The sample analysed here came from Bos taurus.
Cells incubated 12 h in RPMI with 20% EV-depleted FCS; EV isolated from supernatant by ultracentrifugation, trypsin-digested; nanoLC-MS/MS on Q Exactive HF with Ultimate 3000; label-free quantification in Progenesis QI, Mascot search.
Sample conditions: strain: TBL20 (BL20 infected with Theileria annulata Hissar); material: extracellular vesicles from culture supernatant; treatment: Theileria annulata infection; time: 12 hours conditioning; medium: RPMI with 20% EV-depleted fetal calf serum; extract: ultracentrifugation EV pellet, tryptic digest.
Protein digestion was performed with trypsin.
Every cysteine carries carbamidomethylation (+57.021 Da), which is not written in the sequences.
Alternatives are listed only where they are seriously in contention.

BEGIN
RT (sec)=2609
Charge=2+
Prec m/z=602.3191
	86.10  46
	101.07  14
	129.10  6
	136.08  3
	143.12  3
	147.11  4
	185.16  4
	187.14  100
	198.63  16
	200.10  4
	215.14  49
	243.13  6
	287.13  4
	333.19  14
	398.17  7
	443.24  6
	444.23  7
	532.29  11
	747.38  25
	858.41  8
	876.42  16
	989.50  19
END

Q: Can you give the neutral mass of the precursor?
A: The neutral mass is 1202.624 Da, from (m/z − 1.00728) × 2.

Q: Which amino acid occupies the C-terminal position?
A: Lysine (K).

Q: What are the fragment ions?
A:
| m/z | ion |
|---|---|
| 86.10 | imm L/I |
| 101.07 | imm Q |
| 129.10 | y1-H2O |
| 147.11 | y1 |
| 187.14 | a2 |
| 200.10 | internal-QA |
| 215.14 | b2 |
| 243.13 | internal-LE |
| 287.13 | internal-SQA |
| 333.19 | y2 |
| 443.24 | y3-H2O |
| 444.23 | y3-NH3 |
| 532.29 | y4 |
| 747.38 | y6 |
| 858.41 | y7-H2O |
| 876.42 | y7 |
| 989.50 | y8 |

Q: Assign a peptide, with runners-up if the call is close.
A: TLLESQAQWK - 99%

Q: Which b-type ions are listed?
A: b2.

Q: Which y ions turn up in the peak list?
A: y1, y2, y4, y6, y7 and y8.